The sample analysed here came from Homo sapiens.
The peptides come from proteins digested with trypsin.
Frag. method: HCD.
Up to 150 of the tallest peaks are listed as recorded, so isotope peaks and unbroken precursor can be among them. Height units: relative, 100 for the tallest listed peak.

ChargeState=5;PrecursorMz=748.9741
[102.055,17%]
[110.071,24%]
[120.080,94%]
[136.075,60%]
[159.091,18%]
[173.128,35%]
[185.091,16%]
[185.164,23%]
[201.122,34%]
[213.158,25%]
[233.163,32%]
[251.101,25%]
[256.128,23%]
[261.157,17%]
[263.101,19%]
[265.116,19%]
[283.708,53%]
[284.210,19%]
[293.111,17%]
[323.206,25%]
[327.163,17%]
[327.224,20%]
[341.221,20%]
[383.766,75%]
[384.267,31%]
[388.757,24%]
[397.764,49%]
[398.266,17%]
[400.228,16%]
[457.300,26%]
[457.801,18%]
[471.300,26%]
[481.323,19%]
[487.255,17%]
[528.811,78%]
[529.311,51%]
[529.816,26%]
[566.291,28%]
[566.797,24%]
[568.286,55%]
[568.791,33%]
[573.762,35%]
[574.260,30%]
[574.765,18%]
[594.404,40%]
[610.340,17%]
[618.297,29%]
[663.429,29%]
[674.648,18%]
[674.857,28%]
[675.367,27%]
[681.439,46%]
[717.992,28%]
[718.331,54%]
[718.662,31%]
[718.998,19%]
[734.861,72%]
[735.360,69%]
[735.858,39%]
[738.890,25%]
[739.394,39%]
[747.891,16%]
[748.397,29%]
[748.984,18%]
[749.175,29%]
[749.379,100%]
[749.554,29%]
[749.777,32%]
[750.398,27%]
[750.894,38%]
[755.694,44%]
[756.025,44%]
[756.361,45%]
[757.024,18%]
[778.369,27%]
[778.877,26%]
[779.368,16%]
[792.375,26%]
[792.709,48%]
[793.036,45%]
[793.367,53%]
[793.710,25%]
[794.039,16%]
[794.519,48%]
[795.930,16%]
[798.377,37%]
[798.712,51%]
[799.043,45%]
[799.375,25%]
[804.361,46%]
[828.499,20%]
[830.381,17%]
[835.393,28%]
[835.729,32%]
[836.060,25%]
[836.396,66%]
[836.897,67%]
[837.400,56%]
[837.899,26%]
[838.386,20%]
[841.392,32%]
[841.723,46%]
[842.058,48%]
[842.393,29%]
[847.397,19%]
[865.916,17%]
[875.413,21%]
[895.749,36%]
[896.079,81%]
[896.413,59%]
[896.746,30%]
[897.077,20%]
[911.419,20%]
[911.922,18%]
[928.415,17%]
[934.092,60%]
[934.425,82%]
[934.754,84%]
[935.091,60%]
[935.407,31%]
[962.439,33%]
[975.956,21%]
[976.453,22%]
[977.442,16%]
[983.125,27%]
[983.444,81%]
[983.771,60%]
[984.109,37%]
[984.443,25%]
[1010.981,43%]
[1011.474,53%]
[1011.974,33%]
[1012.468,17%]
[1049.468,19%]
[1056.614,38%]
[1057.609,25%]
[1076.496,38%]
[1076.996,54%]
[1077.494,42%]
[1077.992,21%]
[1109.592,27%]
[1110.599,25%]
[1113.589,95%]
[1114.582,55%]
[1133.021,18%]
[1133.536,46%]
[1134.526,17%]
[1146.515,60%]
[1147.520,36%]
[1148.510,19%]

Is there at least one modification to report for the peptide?
No, nothing to report.

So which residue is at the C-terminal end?
Arginine, i.e. R.

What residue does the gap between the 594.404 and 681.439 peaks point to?
A difference of 87.035 is observed; it matches serine (S), residue mass 87.032.

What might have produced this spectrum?
RKPVLSLFDYEQLMAQEHSPPKPSSAGEMSPQR [confident]

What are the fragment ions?
102.06 = Imm-E, 110.07 = Imm-H, 120.08 = Imm-F, 136.08 = Imm-Y, 173.13 = int. LS-CO, 185.09 = int. SP, 185.16 = int. VL-CO, 201.12 = int. LS, 213.16 = int. VL, 233.16 = int. LF-CO, 261.16 = int. LF, 263.10 = int. FD, 265.12 = int. YE-CO, 293.11 = int. YE, 323.21 = int. PPK, 341.22 = b6^2, 388.76 = b7-H2O^2, 397.76 = b7^2, 398.27 = b7^2+i, 400.23 = y3, 471.30 = b8^2, 481.32 = b4, 487.26 = y4, 528.81 = b9^2, 529.31 = b9^2+i, 529.82 = b9^2+2i, 573.76 = y11^2, 574.26 = y11^2+i, 574.77 = y11^2+2i, 594.40 = b5, 610.34 = b10^2, 618.30 = y5, 663.43 = b6-H2O, 674.86 = b11^2, 681.44 = b6, 717.99 = y20^3, 718.33 = y20^3+i, 718.66 = y20^3+2i, 719.00 = y20^3+3i, 734.86 = y14^2, 735.36 = y14^2+i, 735.86 = y14^2+2i, 738.89 = b12^2, 739.39 = b12^2+i, 755.69 = y21^3, 756.03 = y21^3+i, 756.36 = y21^3+2i, 778.37 = y15^2, 778.88 = y15^2+i, 794.52 = b7, 798.38 = y22^3, 798.71 = y22^3+i, 799.04 = y22^3+2i, 799.38 = y22^3+3i, 804.36 = y7, 838.39 = y16-NH3^2, 841.39 = y23^3, 841.72 = y23^3+i, 842.06 = y23^3+2i, 842.39 = y23^3+3i, 875.41 = y8, 895.75 = y24^3, 896.08 = y24^3+i, 896.41 = y24^3+2i, 896.75 = y24^3+3i, 911.42 = y17^2, 911.92 = y17^2+i, 934.09 = y25^3, 934.43 = y25^3+i, 934.75 = y25^3+2i, 935.09 = y25^3+3i, 962.44 = y9, 983.13 = y26^3, 1010.98 = y19^2, 1011.47 = y19^2+i, 1011.97 = y19^2+2i, 1012.47 = y19^2+3i, 1049.47 = y10, 1056.61 = b9, 1057.61 = b9+i, 1076.50 = y20^2, 1077.00 = y20^2+i, 1077.49 = y20^2+2i, 1077.99 = y20^2+3i, 1133.02 = y21^2, 1146.52 = y11, 1147.52 = y11+i

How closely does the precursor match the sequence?
By calculation the m/z is 748.9763, which means an error of -2.9 ppm.